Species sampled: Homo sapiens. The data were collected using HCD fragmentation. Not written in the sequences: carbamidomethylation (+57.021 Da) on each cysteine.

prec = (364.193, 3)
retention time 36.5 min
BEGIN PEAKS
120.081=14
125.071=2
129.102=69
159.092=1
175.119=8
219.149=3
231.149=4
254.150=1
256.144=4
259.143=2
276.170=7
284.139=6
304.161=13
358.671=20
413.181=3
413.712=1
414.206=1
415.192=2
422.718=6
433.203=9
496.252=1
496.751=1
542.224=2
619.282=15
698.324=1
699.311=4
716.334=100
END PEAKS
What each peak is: 175.119: y1 | 304.161: y2 | 433.203: y3 | 619.282: y4 | 716.334: y5 | 358.671: y5++ | 422.718: y6++ | 496.252: y7++ | 415.192: y3-H2O | 698.324: y5-H2O | 699.311: y5-NH3 | 413.712: y6-H2O++ | 414.206: y6-NH3++ | 219.149: a2 | 256.144: int. PW-CO | 276.170: int. FK | 284.139: int. PW | 413.181: int. PWE | 542.224: int. PWEE | 120.081: immonium F | 159.092: immonium W | 496.751: y7++ isotope
Ranked matches: {"VFKPWEER": "high"}
Theoretical neutral mass: 1089.5607 Da; Intensity explained: 74%; Bond coverage: 7 of 7; Measured neutral mass: 1089.557 Da; Order not shown by the fragments: none